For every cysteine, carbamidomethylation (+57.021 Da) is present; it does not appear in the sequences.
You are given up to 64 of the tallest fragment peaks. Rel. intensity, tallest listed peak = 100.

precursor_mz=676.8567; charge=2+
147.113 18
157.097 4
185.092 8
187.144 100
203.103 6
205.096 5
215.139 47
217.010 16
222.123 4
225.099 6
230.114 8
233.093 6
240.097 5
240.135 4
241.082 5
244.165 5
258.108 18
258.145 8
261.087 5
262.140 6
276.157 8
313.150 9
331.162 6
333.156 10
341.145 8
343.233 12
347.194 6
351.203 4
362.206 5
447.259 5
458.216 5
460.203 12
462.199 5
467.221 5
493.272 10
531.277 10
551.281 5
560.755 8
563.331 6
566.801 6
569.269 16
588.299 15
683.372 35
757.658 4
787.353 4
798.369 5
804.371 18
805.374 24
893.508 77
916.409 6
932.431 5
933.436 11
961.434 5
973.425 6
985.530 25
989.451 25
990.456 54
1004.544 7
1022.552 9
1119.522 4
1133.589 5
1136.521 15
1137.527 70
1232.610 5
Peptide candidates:
1. TTQEPLPQDPVK [almost certain]
Mods: none; Chemical formula: C59H97N15O21; Theoretical neutral mass: 1351.6983 Da; Precursor mass error: +0.4 ppm; Backbone bonds with an ion: 6 of 11; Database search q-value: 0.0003; Protein: Amyloid-beta A4 protein (APP, A0A3Q1LUG2); Measured neutral mass: 1351.699 Da
Fragment ions: 147.113 y1 | 343.233 y3 | 683.372 y6 | 893.508 y8 | 447.259 y8++ | 1022.552 y9 | 203.103 b2 | 331.162 b3 | 460.203 b4 | 1004.544 y9-H2O | 1133.589 y10-NH3 | 566.801 y10-H2O++ | 185.092 b2-H2O | 313.150 b3-H2O | 341.145 internal PQD | 551.281 internal PLPQD
Another precursor seems to contribute: TLFGQESGPSAEK (2+, m/z 675.83): 215.139 b2 | 276.157 y2 | 347.194 y3 | 362.206 b3 | 531.277 y5 | 588.299 y6 | 804.371 y8 | 932.431 y9 | 989.451 y10 | 1136.521 y11

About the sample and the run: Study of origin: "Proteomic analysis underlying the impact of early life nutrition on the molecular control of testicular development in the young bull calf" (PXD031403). The sample comes from Bos taurus. Proteins were digested with trypsin. Instrument = Q Exactive; fragmentation = HCD.